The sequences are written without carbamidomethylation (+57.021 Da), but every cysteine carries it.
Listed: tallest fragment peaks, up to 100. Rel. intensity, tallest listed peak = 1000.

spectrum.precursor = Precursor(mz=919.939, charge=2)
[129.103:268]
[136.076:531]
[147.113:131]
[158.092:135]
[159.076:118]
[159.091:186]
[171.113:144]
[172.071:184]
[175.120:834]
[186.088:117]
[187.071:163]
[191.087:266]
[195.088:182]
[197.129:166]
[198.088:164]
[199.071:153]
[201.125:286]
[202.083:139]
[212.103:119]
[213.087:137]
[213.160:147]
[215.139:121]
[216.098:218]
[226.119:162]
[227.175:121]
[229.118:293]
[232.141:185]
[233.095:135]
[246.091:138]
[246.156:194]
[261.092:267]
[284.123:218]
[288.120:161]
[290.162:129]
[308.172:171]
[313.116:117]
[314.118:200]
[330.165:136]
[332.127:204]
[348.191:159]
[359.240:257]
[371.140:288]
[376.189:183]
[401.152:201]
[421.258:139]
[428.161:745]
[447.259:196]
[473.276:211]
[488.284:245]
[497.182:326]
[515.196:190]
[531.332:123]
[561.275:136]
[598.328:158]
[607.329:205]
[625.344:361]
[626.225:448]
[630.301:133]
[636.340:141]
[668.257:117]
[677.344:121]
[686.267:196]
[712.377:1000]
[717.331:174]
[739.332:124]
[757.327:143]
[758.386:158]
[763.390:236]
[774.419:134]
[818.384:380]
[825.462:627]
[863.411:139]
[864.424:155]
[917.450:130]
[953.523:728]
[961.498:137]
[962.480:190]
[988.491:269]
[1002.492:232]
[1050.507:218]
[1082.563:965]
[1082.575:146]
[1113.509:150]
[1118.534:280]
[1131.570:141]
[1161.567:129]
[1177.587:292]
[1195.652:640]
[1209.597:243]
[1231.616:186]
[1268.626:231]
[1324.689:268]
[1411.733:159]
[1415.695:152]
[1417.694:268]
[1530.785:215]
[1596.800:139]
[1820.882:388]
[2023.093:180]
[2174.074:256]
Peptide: (-17.03)-QMAGGSELEQLSHELAR
P(correct): 0.99
Calculated mass: 1837.8629 Da
Matched intensity: 44%
Bond coverage: 16 of 16
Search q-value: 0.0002
Measured neutral mass: 1837.863 Da
Labelled peaks:
y1-NH3 158.09
y1 175.12
internal-AGG 186.09
internal-LS 201.13
internal-GGS 202.08
y2 246.16
b3 314.12
internal-SEL 330.17
y3 359.24
b4 371.14
b5 428.16
y4 488.28
b6-H2O 497.18
b6 515.20
y10(2+) 598.33
y5-H2O 607.33
y5 625.34
b7-H2O 626.23
y6 712.38
b8 757.33
y14(2+) 763.39
y7 825.46
y16(2+) 864.42
y8 953.52
y9 1082.56
y10 1195.65
y11 1324.69
y12 1411.73
y15 1596.80

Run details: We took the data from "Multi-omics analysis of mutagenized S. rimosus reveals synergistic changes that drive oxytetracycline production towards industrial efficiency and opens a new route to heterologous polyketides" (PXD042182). The sample originates from Streptomyces rimosus subsp. rimosus. Sample details: material: cells. Protein cleavage by trypsin. Instrument | Q Exactive HF. Multiply charged fragments may be listed at their singly charged m/z, since the data were charge-deconvoluted.